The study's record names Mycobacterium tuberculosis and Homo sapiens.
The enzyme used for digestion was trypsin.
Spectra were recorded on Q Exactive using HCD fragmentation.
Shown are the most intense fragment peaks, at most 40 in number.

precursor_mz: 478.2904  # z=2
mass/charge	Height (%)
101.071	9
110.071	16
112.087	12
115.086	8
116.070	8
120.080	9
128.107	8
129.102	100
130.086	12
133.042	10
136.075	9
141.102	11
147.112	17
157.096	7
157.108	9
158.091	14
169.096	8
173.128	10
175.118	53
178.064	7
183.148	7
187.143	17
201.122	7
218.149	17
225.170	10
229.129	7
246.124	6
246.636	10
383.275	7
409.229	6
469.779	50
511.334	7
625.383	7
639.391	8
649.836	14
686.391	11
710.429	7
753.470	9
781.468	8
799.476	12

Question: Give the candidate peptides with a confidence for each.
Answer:
1) RLLQQAAR (near certain)

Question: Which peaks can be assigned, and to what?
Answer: Imm-Q = 101.071 | Imm-R-NH3 = 112.087 | y1-H2O = 157.108 | y1-NH3 = 158.091 | y1 = 175.118 | y2-NH3 = 229.129 | b3 = 383.275 | precursor-NH3^2 = 469.779 | b4 = 511.334 | b5 = 639.391 | y6 = 686.391 | b6 = 710.429 | a7 = 753.470 | b7 = 781.468 | y7 = 799.476

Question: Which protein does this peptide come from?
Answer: Retinoic acid receptor responder protein 1 (RARRES1, P49788, Homo sapiens), residues 57 to 64.

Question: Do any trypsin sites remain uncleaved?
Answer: Yes: after R1 (1 in all).

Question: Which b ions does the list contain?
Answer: b3, b4, b5, b6 and b7.

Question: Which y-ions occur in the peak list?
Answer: y1, y6 and y7.